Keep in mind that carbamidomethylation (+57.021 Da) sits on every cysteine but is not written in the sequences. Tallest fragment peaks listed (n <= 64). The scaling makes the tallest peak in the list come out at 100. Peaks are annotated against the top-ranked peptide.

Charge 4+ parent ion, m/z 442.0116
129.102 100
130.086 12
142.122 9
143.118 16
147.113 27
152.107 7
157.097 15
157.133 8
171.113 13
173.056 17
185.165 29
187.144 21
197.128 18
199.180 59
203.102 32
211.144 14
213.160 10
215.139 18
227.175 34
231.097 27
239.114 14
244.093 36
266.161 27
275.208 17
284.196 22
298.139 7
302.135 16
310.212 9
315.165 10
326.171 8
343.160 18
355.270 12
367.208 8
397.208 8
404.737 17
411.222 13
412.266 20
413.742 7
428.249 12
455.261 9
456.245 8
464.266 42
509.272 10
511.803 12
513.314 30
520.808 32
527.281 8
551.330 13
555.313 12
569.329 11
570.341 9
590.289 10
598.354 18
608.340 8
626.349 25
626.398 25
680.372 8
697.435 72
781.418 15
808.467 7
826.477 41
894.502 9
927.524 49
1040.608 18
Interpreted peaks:
* 147.113 = y1
* 275.208 = y2
* 412.266 = y3
* 513.314 = y4
* 626.398 = y5
* 697.435 = y6
* 826.477 = y7
* 413.742 = y7²⁺
* 927.524 = y8
* 464.266 = y8²⁺
* 1040.608 = y9
* 520.808 = y9²⁺
* 570.341 = y10²⁺
* 227.175 = b2
* 284.196 = b3
* 555.313 = b6
* 626.349 = b7
* 129.102 = y1-H2O
* 130.086 = y1-NH3
* 808.467 = y7-H2O
* 404.737 = y7-H2O²⁺
* 455.261 = y8-H2O²⁺
* 511.803 = y9-H2O²⁺
* 608.340 = b7-H2O
* 199.180 = a2
* 598.354 = a7
* 143.118 = int LG-CO
* 157.097 = int GV
* 171.113 = int LG
* 173.056 = int N[Deamidated]G
* 185.165 = int VL-CO
* 187.144 = int LT-CO
* 197.128 = int LT-H2O
* 203.102 = int TE-CO
* 213.160 = int VL
* 215.139 = int LT
* 231.097 = int TE
* 239.114 = int TH
* 244.093 = int N[Deamidated]GA
* 266.161 = int HK
* 302.135 = int TEA
* 343.160 = int VN[Deamidated]GA
* 367.208 = int THK
Assignment: LLGVN[Deamidated]GAVLTEALTHKK
Confidence: fairly high
Close rivals: none
PTMs: deamidation on N5
Calculated mass: 1764.0145 Da
Share of listed intensity explained: 83%
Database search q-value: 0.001
Taxon: Dicentrarchus labrax
Order not shown by the fragments: V4-G6

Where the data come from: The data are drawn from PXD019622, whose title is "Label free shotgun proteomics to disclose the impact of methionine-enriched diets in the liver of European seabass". Species: Dicentrarchus labrax. Recorded for this sample: material: liver; time: 85 days of feeding. Peptides were generated by digestion with trypsin. MS/MS acquired on Q Exactive.